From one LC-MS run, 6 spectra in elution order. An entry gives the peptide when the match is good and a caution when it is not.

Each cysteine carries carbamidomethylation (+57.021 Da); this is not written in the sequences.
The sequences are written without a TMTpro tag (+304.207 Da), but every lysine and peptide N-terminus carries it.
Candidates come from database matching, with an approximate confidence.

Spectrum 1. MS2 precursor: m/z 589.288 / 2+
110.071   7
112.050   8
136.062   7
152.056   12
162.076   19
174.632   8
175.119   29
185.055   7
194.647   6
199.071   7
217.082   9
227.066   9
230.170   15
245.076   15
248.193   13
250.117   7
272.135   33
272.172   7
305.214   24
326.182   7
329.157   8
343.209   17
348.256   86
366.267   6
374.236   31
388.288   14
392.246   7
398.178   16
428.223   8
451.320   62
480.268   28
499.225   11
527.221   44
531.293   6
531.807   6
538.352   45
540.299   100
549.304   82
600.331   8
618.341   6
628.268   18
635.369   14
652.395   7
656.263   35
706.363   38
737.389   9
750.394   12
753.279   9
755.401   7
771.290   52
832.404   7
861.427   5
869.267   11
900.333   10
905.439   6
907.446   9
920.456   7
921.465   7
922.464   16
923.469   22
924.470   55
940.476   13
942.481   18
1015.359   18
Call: S[Phospho]PEHPAR
Posterior probability: 0.80
Neutral mass: 1176.561 Da
Annotation: 175.119 y1; 343.209 y3; 480.268 y4; 706.363 y6; 326.182 y3-NH3; 600.331 b3-H3PO4; 737.389 b4-H3PO4; 540.299 precursor-H3PO4^2; 110.071 immonium H; 305.214 intact tag

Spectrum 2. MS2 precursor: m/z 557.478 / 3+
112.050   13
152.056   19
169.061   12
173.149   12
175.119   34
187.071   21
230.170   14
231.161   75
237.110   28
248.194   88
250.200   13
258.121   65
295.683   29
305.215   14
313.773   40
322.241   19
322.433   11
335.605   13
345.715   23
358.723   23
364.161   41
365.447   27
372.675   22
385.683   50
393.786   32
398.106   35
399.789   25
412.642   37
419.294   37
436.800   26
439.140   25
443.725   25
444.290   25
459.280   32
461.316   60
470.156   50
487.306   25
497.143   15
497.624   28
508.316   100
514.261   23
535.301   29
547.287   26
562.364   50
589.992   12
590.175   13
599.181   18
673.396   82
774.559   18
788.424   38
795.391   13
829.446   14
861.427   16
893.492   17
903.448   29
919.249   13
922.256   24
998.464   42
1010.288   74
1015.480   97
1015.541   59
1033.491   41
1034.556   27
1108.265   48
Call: no peptide assigned
Neutral mass: 1669.412 Da

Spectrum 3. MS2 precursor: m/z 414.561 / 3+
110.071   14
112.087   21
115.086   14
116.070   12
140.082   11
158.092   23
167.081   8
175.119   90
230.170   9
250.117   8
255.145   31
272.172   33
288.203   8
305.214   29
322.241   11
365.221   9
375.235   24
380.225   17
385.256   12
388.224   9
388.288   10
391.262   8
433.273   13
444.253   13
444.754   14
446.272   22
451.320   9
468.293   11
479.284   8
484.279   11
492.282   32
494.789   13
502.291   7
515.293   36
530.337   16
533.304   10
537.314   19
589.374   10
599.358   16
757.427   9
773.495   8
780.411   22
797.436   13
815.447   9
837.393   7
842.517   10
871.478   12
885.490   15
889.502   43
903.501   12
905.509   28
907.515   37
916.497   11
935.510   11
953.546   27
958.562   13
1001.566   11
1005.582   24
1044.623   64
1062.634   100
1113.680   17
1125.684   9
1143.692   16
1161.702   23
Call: QRST[Phospho]LPR
Posterior probability: 0.55
Alternatives: QRS[Phospho]TLPR (0.20)
The doubt is over which residue is modified.
Neutral mass: 1240.661 Da
Annotation (first sequence): 175.119 y1; 272.172 y2; 385.256 y3; 433.273 b1; 589.374 b2; 158.092 y1-NH3; 255.145 y2-NH3; 468.293 y4-H3PO4; 380.225 b4-H3PO4^2; 112.087 immonium R-NH3; 305.214 intact tag

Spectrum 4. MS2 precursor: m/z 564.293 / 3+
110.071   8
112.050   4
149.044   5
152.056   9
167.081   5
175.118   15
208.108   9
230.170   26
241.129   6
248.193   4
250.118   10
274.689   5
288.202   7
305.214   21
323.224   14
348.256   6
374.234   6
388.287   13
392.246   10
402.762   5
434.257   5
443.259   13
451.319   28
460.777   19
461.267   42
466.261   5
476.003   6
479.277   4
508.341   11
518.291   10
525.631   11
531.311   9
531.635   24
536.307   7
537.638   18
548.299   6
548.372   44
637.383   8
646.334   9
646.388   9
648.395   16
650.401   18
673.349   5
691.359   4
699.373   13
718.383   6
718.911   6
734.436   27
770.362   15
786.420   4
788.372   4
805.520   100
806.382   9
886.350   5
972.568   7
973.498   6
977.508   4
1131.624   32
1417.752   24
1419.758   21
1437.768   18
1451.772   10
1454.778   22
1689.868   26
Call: none found
Neutral mass: 1689.857 Da

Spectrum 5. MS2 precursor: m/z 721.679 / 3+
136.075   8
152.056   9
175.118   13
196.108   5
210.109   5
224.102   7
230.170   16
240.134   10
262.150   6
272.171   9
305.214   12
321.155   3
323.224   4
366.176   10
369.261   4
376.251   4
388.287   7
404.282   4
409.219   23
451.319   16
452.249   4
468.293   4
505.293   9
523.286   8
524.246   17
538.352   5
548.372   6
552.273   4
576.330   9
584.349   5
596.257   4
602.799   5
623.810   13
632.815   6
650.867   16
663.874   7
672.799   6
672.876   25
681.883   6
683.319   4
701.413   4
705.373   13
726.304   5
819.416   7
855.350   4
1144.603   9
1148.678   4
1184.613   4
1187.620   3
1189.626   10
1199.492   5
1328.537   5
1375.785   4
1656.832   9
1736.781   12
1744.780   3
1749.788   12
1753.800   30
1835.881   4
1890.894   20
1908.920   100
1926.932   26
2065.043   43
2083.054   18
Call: KES[Phospho]FQESDDAYR
Posterior probability: 0.98
PTMs: phosphorylation on S3
Protein match: Terminal uridylyltransferase 7 (Tut7, Q5BLK4)
Residues: 130-141
Neutral mass: 2162.015 Da
Annotation: 175.118 y1; 409.219 y3; 524.246 y4; 726.304 y6; 855.350 y7; 369.261 b1^2; 321.155 y2-NH3; 1199.492 y10-H3PO4; 1328.537 y11-H3PO4; 468.293 b3-H3PO4^2; 1656.832 b9-H3PO4; 136.075 immonium Y; 305.214 intact tag

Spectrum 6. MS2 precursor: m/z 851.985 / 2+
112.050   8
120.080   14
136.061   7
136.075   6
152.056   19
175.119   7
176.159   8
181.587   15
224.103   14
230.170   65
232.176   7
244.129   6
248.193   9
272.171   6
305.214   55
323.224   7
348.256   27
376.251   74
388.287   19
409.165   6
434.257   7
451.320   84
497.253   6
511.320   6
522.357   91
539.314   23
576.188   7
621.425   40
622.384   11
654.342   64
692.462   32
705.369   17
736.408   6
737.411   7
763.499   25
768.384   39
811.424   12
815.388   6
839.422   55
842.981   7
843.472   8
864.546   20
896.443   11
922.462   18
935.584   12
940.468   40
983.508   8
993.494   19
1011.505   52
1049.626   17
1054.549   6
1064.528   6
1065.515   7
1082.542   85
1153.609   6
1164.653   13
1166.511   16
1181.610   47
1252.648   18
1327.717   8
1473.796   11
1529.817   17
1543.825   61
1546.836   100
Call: no peptide assigned
Neutral mass: 1701.955 Da

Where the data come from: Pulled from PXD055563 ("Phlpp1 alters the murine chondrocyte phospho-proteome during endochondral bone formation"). Sample source (organism): Mus musculus. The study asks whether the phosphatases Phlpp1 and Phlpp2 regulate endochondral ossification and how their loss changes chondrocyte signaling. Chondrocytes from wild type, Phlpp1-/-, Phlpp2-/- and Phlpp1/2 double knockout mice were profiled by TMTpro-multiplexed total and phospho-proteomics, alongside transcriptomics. Recorded for this sample: material: chondrocytes; extract: phosphopeptide enriched (Fe-NTA); fraction: 03. The enzyme used for digestion was trypsin. The mass spectrometer was Orbitrap Fusion Lumos.